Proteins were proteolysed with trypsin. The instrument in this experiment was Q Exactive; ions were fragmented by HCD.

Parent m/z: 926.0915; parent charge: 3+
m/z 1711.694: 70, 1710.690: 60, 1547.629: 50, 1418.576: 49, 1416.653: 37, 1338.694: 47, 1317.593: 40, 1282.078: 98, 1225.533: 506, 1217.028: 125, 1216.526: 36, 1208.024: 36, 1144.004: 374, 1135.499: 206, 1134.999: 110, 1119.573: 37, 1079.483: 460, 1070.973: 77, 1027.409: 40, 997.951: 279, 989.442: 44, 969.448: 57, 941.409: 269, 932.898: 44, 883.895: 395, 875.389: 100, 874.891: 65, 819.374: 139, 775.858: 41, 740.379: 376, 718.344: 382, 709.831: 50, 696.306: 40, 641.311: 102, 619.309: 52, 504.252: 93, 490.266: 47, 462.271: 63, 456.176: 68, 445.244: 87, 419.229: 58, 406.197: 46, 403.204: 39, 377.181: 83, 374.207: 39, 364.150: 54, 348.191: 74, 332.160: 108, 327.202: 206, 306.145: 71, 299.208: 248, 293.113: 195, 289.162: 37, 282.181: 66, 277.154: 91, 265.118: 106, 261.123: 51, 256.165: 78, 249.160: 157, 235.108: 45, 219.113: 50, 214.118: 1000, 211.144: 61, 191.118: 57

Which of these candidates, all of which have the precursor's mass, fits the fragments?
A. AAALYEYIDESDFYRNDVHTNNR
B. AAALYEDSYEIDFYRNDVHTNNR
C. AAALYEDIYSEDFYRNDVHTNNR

Choice A, AAALYEYIDESDFYRNDVHTNNR.

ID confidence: very strong, 99%
Assigned peaks:
  289.162 y2
  403.204 y3
  504.252 y4
  641.311 y5
  740.379 y6
  969.448 y8
  718.344 y11 2+
  775.858 y12 2+
  819.374 y13 2+
  883.895 y14 2+
  941.409 y15 2+
  997.951 y16 2+
  1079.483 y17 2+
  1144.004 y18 2+
  1225.533 y19 2+
  1282.078 y20 2+
  1317.593 y21 2+
  214.118 b3
  327.202 b4
  490.266 b5
  619.309 b6
  709.831 y11-NH3 2+
  874.891 y14-H2O 2+
  875.389 y14-NH3 2+
  932.898 y15-NH3 2+
  989.442 y16-NH3 2+
  1070.973 y17-NH3 2+
  1134.999 y18-H2O 2+
  1135.499 y18-NH3 2+
  1216.526 y19-H2O 2+
  1217.028 y19-NH3 2+
  299.208 a4
  462.271 a5
  249.160 internal LY-CO
  256.165 internal AAL
  265.118 internal YE-CO
  277.154 internal LY
  293.113 internal YE
  348.191 internal ALY
  406.197 internal LYE
  419.229 internal AALY
  456.176 internal YEY